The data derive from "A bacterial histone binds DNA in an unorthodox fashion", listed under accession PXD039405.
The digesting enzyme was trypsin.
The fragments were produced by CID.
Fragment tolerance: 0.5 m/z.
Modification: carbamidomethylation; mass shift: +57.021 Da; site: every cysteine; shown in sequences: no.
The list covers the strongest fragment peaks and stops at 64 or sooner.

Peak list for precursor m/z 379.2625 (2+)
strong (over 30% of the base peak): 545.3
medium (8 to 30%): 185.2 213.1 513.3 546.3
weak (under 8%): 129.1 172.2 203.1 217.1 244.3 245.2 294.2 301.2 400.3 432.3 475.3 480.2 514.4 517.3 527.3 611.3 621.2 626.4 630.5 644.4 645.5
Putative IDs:
- IVLTLAK (very high, 98%)
Mods: none
Molecular formula: C36H68N8O9
Monoisotopic mass: 756.5109 Da
Matched intensity: 77%
Cleavages seen: 3 of 6
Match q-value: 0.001
Matched peaks: y4+ at 432.3; y4++ at 217.1; y5+ +L at 545.3; y6+ +V at 644.4; b2+ +IV at 213.1; y6-H2O+ at 626.4; a2+ at 185.2; y5+ isotope at 546.3; y6+ isotope at 645.5